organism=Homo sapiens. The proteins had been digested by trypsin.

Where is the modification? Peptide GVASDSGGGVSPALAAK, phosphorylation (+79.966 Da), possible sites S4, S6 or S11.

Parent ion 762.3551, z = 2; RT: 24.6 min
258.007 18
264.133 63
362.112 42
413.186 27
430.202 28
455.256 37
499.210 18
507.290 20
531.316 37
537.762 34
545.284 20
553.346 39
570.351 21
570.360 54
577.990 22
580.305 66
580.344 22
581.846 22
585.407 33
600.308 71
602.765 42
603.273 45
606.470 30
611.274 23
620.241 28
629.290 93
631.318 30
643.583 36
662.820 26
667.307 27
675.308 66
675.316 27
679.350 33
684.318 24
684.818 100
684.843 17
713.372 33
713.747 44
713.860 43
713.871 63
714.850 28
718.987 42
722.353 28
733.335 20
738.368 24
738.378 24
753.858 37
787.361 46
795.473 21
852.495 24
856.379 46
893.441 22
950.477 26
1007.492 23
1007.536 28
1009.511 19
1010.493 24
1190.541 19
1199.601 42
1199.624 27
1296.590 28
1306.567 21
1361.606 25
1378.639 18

The location is S11: GVASDSGGGVS(+79.97)PALAAK. b10 at 787.361, y10 at 950.477 and y11 at 1007.492: consistent with S11, not with S6. The ions b10 at 787.361, y10 at 950.477 and y11 at 1007.492 fit S11 and not S4.

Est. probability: 90%
Matched peaks:
455.256	y11-H3PO4++
499.210	b6-H2O
570.360	y6
675.308	y15-H2O++
684.318	y15++
713.372	parent-H3PO4++
753.858	parent-NH3++
787.361	b10
795.473	y9-H3PO4
852.495	y10-H3PO4
856.379	b11-H3PO4
893.441	y9
950.477	y10
1007.492	y11
1296.590	y14
1306.567	b15